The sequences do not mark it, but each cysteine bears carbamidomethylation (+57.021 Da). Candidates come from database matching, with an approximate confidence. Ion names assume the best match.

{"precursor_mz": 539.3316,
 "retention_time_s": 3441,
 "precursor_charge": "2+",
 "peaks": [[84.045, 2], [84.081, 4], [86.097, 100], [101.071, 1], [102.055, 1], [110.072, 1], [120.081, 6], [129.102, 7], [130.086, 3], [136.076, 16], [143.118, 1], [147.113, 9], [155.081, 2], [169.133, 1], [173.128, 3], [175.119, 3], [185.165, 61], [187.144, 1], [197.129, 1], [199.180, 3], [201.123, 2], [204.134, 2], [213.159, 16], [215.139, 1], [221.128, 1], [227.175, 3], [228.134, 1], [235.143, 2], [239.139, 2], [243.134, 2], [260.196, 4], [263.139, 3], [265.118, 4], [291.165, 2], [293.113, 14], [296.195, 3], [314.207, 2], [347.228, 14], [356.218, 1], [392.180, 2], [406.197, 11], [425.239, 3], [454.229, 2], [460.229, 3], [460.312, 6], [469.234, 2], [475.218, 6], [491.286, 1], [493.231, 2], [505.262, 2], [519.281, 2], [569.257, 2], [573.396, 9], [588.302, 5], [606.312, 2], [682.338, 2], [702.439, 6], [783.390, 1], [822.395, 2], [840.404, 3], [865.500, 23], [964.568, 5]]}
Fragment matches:
mz,ion
147.11,y(1) +K
260.20,y(2) +I
347.23,y(3) +S
460.31,y(4) +L
573.40,y(5) +L
702.44,y(6) +E
865.50,y(7) +Y
964.57,y(8) +V
213.16,b(2) +IV
505.26,b(4) +YE
129.10,y(1)-H2O
130.09,y(1)-NH3
185.17,a(2)
173.13,int LS-CO
199.18,int LL-CO
201.12,int LS
215.14,int EL-CO
227.18,int LL
235.14,int VY-CO
243.13,int EL
263.14,int VY
265.12,int YE-CO
293.11,int YE
296.20,int LLS-H2O
314.21,int LLS
356.22,int ELL
392.18,int VYE
406.20,int YEL
519.28,int YELL
84.05,immonium E-H2O
84.08,immonium K-NH3
86.10,immonium L/I
102.06,immonium E
136.08,immonium Y
Ranking:
1. IVYELLSIK (prob. 0.99)
Molecular formula: C52H88N10O14 | Intensity explained: 85% | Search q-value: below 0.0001

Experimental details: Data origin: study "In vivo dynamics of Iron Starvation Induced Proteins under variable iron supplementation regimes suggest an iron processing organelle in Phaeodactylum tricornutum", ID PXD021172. The sample derives from Phaeodactylum tricornutum. Experimental condition: material: cells. The digesting enzyme was trypsin. The peptides were measured on Q Exactive Plus.